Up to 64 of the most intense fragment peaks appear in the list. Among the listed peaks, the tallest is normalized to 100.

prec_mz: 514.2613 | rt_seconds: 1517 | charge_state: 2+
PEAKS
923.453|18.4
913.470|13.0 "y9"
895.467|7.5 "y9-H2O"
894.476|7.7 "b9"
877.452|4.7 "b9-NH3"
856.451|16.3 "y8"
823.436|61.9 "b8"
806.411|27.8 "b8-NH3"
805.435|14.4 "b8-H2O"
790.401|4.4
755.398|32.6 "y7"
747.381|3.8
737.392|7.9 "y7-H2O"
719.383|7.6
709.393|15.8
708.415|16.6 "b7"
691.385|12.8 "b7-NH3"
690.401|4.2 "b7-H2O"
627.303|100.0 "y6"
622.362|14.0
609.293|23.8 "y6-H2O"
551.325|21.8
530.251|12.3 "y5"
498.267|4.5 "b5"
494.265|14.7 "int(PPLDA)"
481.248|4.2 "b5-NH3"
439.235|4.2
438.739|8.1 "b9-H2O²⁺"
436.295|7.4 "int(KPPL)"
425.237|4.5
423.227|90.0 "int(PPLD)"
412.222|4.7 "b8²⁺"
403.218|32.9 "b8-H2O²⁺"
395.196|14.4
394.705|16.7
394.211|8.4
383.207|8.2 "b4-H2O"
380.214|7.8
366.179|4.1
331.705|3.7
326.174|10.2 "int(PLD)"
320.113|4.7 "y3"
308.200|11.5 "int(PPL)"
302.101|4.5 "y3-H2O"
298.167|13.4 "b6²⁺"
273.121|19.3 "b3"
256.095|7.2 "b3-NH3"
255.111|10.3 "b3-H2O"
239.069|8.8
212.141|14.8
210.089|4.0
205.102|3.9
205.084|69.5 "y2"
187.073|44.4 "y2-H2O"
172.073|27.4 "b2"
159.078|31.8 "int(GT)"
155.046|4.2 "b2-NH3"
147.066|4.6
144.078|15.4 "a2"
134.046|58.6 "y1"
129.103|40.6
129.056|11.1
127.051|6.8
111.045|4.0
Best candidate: NGTKPPLDAD
Conf.: very high
PTMs: none
Elemental formula: C43H70N12O17
Monoisotopic mass: 1026.4982 Da
Precursor mass error: +9.6 ppm
Intensity explained: 78%
Bonds covered: 9 of 9
Organism: Homo sapiens
Measured neutral mass: 1026.508 Da
Stretches of unproven order: none

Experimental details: Sample origin: Homo sapiens. Peptide fragmentation: HCD.